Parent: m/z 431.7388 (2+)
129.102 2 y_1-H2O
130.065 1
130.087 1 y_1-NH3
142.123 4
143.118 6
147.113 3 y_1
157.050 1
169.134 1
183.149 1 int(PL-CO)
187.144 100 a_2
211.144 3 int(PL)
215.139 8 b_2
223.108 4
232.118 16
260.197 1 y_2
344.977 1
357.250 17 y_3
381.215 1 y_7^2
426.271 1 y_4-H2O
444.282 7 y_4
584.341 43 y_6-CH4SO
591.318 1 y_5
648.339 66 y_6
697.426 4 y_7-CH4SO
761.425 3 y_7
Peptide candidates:
#1 TIGM[Oxidation]SPLK - very high
PTMs: oxidation on M4
Chemical formula: C37H67N9O12S
Calculated monoisotopic mass: 861.4630 Da
Error: +0.1 ppm
Bond coverage: 7 of 7
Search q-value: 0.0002
From protein: Heterodisulfide reductase (THSYN_16435, A0A2K8U9W9)
Position in protein: 744-751

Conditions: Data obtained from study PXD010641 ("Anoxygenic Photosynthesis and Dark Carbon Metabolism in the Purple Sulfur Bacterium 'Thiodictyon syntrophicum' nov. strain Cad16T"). Sample: Candidatus Thiodictyon syntrophicum str. Cad16. Conditions of this sample: strain: Cad16T; genome: GCA_002813775.1; material: cells from in situ dialysis bag culture; medium: autotrophic Pfennig's medium II; setting: Lake Cadagno chemocline, in situ. Digestion enzyme: trypsin. Setup: Q Exactive, HCD.